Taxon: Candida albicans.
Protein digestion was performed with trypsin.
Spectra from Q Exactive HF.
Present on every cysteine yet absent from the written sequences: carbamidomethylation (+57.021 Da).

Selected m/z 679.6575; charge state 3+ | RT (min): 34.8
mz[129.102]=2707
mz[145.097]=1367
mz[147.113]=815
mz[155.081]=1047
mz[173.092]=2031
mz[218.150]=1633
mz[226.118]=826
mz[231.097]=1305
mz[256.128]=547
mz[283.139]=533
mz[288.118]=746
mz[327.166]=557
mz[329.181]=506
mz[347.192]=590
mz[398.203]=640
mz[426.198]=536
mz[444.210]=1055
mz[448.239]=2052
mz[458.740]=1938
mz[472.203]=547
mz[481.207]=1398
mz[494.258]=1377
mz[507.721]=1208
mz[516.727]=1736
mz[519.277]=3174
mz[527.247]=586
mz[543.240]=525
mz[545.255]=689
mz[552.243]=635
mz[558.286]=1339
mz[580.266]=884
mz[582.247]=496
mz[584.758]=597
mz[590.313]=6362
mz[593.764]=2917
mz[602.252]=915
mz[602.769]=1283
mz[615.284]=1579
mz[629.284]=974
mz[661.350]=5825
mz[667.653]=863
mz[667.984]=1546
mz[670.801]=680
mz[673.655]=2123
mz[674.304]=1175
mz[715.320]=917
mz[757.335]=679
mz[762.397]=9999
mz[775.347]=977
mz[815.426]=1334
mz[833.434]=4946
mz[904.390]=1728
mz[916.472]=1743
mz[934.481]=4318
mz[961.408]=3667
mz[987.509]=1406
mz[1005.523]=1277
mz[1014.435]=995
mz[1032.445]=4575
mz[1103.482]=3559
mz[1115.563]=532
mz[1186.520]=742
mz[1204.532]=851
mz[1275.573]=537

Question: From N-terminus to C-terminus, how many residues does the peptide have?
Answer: A total of 21 residues.

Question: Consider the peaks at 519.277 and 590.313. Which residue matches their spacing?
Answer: Gap 71.036: alanine (A), residue mass 71.037.

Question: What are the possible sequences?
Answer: KEGETETEGAATATAAATEAK (prob. 99%)

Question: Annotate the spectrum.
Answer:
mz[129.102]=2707 [y1-H2O]
mz[145.097]=1367 [int. AT-CO]
mz[147.113]=815 [y1]
mz[155.081]=1047 [int. AT-H2O]
mz[173.092]=2031 [int. AT]
mz[218.150]=1633 [y2]
mz[226.118]=826 [?]
mz[231.097]=1305 [int. ET]
mz[256.128]=547 [?]
mz[283.139]=533 [?]
mz[288.118]=746 [int. GET]
mz[327.166]=557 [?]
mz[329.181]=506 [y3-H2O]
mz[347.192]=590 [y3]
mz[398.203]=640 [?]
mz[426.198]=536 [b4-H2O]
mz[444.210]=1055 [b4]
mz[448.239]=2052 [y4]
mz[458.740]=1938 [y10-H2O++]
mz[472.203]=547 [b9-H2O++]
mz[481.207]=1398 [b9++]
mz[494.258]=1377 [y11-H2O++]
mz[507.721]=1208 [b10-H2O++]
mz[516.727]=1736 [b10++]
mz[519.277]=3174 [y5]
mz[527.247]=586 [b5-H2O]
mz[543.240]=525 [b11-H2O++]
mz[545.255]=689 [b5]
mz[552.243]=635 [b11++]
mz[558.286]=1339 [y13-H2O++]
mz[580.266]=884 [?]
mz[582.247]=496 [?]
mz[584.758]=597 [?]
mz[590.313]=6362 [y6]
mz[593.764]=2917 [b12-H2O++]
mz[602.252]=915 [?]
mz[602.769]=1283 [b12++]
mz[615.284]=1579 [?]
mz[629.284]=974 [b13-H2O++]
mz[661.350]=5825 [y7]
mz[667.653]=863 [?]
mz[667.984]=1546 [?]
mz[670.801]=680 [?]
mz[673.655]=2123 [parent-H2O+++]
mz[674.304]=1175 [b6]
mz[715.320]=917 [b15-H2O++]
mz[757.335]=679 [b7-H2O]
mz[762.397]=9999 [y8]
mz[775.347]=977 [b7]
mz[815.426]=1334 [y9-H2O]
mz[833.434]=4946 [y9]
mz[904.390]=1728 [b8]
mz[916.472]=1743 [y10-H2O]
mz[934.481]=4318 [y10]
mz[961.408]=3667 [b9]
mz[987.509]=1406 [y11-H2O]
mz[1005.523]=1277 [y11]
mz[1014.435]=995 [b10-H2O]
mz[1032.445]=4575 [b10]
mz[1103.482]=3559 [b11]
mz[1115.563]=532 [y13-H2O]
mz[1186.520]=742 [b12-H2O]
mz[1204.532]=851 [b12]
mz[1275.573]=537 [b13]

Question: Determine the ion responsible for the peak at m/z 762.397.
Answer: The ion at m/z 762.397 is y8, corresponding to the last 8 residues (TAAATEAK), charge 1+.

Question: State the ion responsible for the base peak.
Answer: For m/z 762.397, the assignment is y8: the last 8 residues (TAAATEAK), charge 1+.